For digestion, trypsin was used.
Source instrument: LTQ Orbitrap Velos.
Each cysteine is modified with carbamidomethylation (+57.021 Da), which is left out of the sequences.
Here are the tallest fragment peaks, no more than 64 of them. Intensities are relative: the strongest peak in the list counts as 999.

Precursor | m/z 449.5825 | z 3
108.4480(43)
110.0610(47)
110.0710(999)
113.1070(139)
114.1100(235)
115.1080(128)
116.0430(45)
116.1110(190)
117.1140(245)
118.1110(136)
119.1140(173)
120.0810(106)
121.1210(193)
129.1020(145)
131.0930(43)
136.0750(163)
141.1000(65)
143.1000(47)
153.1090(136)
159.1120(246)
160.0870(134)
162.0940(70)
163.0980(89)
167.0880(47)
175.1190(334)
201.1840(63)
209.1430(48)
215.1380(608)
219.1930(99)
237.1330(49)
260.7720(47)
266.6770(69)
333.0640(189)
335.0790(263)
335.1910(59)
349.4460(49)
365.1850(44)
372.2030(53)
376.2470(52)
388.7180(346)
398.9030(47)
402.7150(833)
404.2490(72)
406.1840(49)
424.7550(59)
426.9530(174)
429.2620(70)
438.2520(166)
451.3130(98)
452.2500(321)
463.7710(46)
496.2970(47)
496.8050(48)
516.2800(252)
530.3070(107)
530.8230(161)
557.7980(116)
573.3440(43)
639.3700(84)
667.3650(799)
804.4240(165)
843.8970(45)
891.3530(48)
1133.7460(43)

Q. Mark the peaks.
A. y2 = 215.14 | b4 = 530.31 | b5 = 667.37 | b6 = 804.42 | b6++ = 402.72 | b7++ = 452.25 | b8++ = 516.28 | b2-NH3 = 237.13 | b9-H2O++ = 557.80 | a5 = 639.37 | imm. H = 110.07 | imm. Y = 136.08

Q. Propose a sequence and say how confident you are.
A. RPYIHHVQTPV
Estimated probability: 99%

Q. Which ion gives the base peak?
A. The identity of the m/z 110.0710 peak is imm. H: the immonium ion of histidine.

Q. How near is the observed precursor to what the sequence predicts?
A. The deviation from the calculated m/z of 449.5824 is +0.1 ppm.

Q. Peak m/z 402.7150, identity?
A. Assignment for m/z 402.7150: b6++, i.e. the first 6 residues (RPYIHH), charge 2+.